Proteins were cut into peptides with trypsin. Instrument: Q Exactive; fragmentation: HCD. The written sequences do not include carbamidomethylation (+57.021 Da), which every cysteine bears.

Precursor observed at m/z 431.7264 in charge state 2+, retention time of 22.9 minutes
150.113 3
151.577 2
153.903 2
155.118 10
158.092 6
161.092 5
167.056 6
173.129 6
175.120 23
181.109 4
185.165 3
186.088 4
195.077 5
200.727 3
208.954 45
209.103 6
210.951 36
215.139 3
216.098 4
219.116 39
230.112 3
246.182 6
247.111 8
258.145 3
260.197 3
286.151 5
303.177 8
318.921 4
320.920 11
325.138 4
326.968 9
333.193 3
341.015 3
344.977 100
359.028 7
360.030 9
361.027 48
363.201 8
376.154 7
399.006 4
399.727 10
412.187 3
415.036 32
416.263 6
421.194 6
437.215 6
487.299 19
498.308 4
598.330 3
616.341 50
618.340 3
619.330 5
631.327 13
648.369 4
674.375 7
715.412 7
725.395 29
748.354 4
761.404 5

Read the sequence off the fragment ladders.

In neutral form, the 2+ precursor at m/z 431.7264 has a mass of 861.438 Da.

Reading from the C-terminal end, the y series starts at water plus a proton (19.018):
y1 175.120: +156.102 = R
y2 303.177: +128.057 = Q
y3 416.263: +113.086 = L/I
y4 487.299: +71.036 = A
y5 616.341: +129.042 = E
y6 715.412: +99.071 = V
How far from the last y ion to MH+? 147.03 = M(+15.99)

b series from the N-terminal end, starting value H+ (1.007):
b2 247.111: +246.104 = a gap, perhaps M(+15.99) + V
b3 376.154: +129.043 = E

Record: peptide M[+15.9949]VEAIQR, matched; mass 861.438 Da, calculated. These steps cannot tell L from I.

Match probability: 0.99
What each peak is: y1 (175.120); y2 (303.177); y3 (416.263); y4 (487.299); y5 (616.341); y6 (715.412); b2 (247.111); b3 (376.154); y1-NH3 (158.092); y2-NH3 (286.151); y5-H2O (598.330); a2 (219.116); p-CH4SO 2+ (399.727)